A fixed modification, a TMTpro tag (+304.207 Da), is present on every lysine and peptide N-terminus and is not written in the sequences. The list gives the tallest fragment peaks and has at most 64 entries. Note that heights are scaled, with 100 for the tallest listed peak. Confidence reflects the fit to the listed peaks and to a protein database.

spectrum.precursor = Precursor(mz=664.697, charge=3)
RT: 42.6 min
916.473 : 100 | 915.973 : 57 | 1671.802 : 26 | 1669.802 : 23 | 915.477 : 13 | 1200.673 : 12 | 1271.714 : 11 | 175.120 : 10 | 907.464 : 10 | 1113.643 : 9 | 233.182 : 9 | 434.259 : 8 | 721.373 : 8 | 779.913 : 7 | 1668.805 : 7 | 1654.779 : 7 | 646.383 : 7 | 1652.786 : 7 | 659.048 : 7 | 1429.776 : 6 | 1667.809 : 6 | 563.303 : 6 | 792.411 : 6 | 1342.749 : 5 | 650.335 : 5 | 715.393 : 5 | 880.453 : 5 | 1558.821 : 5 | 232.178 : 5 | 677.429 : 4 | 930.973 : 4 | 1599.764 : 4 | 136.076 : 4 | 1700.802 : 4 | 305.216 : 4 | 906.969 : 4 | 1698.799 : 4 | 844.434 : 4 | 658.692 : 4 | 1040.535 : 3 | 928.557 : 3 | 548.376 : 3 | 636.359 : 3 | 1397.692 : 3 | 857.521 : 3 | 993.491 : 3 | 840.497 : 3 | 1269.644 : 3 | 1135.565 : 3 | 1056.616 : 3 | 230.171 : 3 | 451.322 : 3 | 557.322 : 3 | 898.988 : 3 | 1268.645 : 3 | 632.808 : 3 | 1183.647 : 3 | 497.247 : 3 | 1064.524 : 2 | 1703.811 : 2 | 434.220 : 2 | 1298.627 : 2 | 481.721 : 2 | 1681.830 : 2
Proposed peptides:
1) EESAASGGAAYSKR, 0.99
Modified residues: only the fixed ones
Calculated mass: 1991.0569 Da
Share of listed intensity explained: 30%
Backbone bonds with an ion: 12 of 13
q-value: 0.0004
Organism: Mus musculus
Measured neutral mass: 1991.069 Da
Order taken from the database: S12-K13
Peak labels: y1 (175.120), y4 (857.521), y5 (928.557), y7 (1056.616), y8 (1113.643), y8++ (557.322), y9 (1200.673), y10 (1271.714), y10++ (636.359), y11 (1342.749), y12 (1429.776), y12++ (715.393), y13 (1558.821), y13++ (779.913), b1 (434.259), b2 (563.303), b3 (650.335), b4 (721.373), b5 (792.411), b8 (993.491), b9 (1064.524), b10 (1135.565), b11 (1298.627), y3-NH3 (677.429), y4-NH3 (840.497), y9-NH3 (1183.647), p-H2O+++ (658.692), Y immonium (136.076), cleaved tag (305.216)

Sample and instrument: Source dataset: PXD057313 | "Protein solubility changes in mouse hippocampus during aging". Organism(s): Mus musculus. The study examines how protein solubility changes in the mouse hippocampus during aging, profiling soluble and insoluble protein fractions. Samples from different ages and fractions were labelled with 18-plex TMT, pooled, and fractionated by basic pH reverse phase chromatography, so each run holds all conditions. Hippocampal tissue fractions run on short gels, in-gel trypsin digestion, TMT18-plex labelling, pooled, basic pH RP fractionation, nano C18 90 min gradient LC-MS/MS on Orbitrap Exploris 480, data-dependent HCD. Conditions of this sample: run type: fraction series; material: hippocampus; fraction: 34. The proteins were cleaved with trypsin. Acquisition: HCD on Orbitrap Exploris 480.